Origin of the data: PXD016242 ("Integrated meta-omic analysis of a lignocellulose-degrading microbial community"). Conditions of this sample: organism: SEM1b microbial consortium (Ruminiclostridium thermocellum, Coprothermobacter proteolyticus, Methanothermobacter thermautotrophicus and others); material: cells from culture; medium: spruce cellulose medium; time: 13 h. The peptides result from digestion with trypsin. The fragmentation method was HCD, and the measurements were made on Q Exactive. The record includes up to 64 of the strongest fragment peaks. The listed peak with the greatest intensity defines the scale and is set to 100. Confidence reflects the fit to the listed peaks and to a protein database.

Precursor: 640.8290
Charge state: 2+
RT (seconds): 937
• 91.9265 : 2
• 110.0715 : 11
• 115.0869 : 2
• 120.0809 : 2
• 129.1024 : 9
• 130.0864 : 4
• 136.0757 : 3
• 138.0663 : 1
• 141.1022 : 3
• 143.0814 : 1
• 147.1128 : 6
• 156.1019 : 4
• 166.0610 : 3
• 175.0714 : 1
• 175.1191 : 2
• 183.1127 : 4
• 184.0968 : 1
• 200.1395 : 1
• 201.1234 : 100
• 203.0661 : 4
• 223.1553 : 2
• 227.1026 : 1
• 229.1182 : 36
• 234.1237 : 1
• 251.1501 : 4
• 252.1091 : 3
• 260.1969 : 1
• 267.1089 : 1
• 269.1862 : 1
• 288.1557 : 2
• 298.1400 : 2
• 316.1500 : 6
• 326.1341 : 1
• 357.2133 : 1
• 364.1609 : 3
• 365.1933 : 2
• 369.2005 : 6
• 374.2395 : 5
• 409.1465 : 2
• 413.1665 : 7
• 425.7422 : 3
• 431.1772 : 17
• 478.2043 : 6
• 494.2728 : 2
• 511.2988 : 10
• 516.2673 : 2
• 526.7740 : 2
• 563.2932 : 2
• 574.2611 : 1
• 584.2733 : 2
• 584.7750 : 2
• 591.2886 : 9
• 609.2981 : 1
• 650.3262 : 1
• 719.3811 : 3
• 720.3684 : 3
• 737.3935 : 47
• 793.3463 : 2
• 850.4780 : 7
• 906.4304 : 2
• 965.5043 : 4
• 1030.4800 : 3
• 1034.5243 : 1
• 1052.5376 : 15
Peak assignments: 147.1128 is y1; 260.1969 is y2; 374.2395 is y3; 511.2988 is y4; 737.3935 is y6; 369.2005 is y6(2+); 850.4780 is y7; 425.7422 is y7(2+); 965.5043 is y8; 1052.5376 is y9; 526.7740 is y9(2+); 229.1182 is b2; 316.1500 is b3; 431.1772 is b4; 129.1024 is y1-18; 130.0864 is y1-17; 357.2133 is y3-17; 494.2728 is y4-17; 719.3811 is y6-18; 720.3684 is y6-17; 1034.5243 is y9-18; 298.1400 is b3-18; 413.1665 is b4-18; 201.1234 is a2; 288.1557 is a3; 175.0714 is SD-28 internal; 203.0661 is SD internal; 227.1026 is PE internal; 252.1091 is HN internal; 267.1089 is EH internal; 364.1609 is PEH internal; 365.1933 is HNL internal; 478.2043 is PEHN internal; 591.2886 is PEHNL internal; 110.0715 is imm(H)
ID: DISDIPEHNLK [very high]
Modified residues: none; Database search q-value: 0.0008; Protein: Inorganic pyrophosphatase (ppa, O26363); Position in protein: 121-131